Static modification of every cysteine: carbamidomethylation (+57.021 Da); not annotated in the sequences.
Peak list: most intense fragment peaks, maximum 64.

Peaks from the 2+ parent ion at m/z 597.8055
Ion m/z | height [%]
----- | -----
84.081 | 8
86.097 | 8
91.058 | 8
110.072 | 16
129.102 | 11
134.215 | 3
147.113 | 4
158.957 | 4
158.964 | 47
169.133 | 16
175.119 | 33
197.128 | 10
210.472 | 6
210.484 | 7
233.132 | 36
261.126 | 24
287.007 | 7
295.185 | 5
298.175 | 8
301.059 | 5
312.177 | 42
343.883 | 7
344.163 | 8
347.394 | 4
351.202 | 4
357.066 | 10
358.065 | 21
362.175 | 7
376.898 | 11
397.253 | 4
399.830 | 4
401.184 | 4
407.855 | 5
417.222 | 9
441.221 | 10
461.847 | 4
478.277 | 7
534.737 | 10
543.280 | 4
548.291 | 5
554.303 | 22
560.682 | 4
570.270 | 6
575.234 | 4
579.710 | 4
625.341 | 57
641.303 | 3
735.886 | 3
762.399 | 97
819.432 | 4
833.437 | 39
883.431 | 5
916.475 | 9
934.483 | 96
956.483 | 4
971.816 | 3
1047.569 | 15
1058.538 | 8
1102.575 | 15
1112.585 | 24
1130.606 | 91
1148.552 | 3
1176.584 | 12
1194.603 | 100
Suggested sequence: M(ox)LTAHALEHR - near certain
Mods: oxidation on M1
Calculated monoisotopic mass: 1193.5975 Da
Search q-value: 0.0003
From protein: Exosortase/archaeosortase family protein (NCAV_0569, A0A2K5AQ47)
Precursor neutral mass: 1193.596 Da
Order taken from the database: none
Peak labels:
86.097  imm L/I
110.072  imm H
175.119  y1
197.128  b2-CH4SO
233.132  a2
261.126  b2
298.175  b3-CH4SO
312.177  y2
344.163  b3-H2O
362.175  b3
417.222  y7++
441.221  y3
554.303  y4
570.270  b5
625.341  y5
641.303  b6
762.399  y6
819.432  b8-CH4SO
833.437  y7
883.431  b8
916.475  y8-H2O
934.483  y8
956.483  b9-CH4SO
1047.569  y9
1194.603  precursor

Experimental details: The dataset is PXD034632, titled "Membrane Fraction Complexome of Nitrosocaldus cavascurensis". The biological material was derived from Candidatus Nitrosocaldus cavascurensis. The sample: material: cell membrane fraction; medium: freshwater medium with 1 mM ammonium chloride and 1 mM pyruvate; setting: bioreactor batch culture at 68 °C, pH 7.0; extract: n-dodecyl-beta-D-maltoside solubilized membrane proteins, blue-native PAGE gel bands. The enzyme used for digestion was trypsin. Measured on Q Exactive HF. Fragment m/z values are singly charged equivalents where a charge could be assigned, and as recorded otherwise.